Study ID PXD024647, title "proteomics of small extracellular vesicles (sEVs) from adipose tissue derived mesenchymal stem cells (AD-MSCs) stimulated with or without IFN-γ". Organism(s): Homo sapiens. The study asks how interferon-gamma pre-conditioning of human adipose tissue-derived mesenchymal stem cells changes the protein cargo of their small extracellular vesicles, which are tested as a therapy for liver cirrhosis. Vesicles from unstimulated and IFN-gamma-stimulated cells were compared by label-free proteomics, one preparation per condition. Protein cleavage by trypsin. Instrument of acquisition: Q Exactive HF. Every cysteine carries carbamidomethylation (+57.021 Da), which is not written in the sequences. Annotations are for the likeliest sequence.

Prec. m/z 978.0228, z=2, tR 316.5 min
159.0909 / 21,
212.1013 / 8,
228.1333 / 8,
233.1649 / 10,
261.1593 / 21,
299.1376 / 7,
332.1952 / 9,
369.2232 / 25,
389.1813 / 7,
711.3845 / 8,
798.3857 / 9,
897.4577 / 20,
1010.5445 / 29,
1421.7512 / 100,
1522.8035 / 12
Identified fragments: y(3) +PPR at 369.2232; y(6) +S(+27.99)WQ at 798.3857; y(7) +V at 897.4577; y(8) +L at 1010.5445; y(12) at 1421.7512; y(12)++ at 711.3845; y(13) +T at 1522.8035; b(2) +FL at 261.1593; b(3) +A at 332.1952; a(2) at 233.1649; int PN at 212.1013; imm. W at 159.0909
Candidate: FLATTPNSLLVS(+27.99)WQPPR, 0.85
Modified residues: formylation on S12 | Elemental formula: C91H139N23O25 | Explained intensity: 92% | Backbone bonds with an ion: 8 of 16 | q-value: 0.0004 | Precursor neutral mass: 1954.031 Da